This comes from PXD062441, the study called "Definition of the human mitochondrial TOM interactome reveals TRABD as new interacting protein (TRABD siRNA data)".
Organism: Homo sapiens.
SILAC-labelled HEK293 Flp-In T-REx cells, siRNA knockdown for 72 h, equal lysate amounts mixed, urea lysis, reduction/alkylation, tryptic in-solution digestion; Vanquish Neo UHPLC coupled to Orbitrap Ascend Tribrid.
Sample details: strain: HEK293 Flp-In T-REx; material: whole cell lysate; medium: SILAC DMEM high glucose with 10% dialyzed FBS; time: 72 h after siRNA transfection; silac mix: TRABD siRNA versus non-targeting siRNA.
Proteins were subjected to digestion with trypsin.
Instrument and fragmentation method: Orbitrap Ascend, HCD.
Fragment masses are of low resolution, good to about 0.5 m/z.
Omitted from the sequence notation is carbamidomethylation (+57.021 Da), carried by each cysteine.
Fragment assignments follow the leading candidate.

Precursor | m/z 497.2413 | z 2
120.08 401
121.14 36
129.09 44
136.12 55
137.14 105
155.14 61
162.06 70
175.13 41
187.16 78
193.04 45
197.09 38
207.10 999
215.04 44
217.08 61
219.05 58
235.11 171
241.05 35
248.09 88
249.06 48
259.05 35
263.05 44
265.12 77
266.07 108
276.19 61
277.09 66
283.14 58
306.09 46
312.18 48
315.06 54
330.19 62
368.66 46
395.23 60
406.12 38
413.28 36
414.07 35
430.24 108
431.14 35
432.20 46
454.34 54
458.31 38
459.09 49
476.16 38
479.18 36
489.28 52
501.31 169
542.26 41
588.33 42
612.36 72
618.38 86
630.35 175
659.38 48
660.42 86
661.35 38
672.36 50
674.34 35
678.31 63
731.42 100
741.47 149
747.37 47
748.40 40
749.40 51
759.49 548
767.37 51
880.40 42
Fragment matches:
y1+ +K(+8)	155.14
y2+ +Q	283.14
y3+ +F	430.24
y4+ +A	501.31
y5+ +E	630.35
y6+ +E	759.49
b2+ +SF	235.11
y1-H2O+	137.14
y3-NH3+	413.28
y5-H2O+	612.36
y6-H2O+	741.47
b2-H2O+	217.08
a2+	207.10
F immonium	120.08
y3+ isotope	431.14
Leading candidate: SFEEAFQK(+8), probability 99%
Modified residues: a heavy SILAC label on K8; Elemental formula: C39[13C]6H64N8[15N]2O15; Calculated monoisotopic mass: 992.4695 Da; Explained intensity: 55%; Source protein: Multifunctional protein CAD (CAD, P27708); Protein positions: 771-778; Organism: Homo sapiens; Precursor neutral mass: 992.468 Da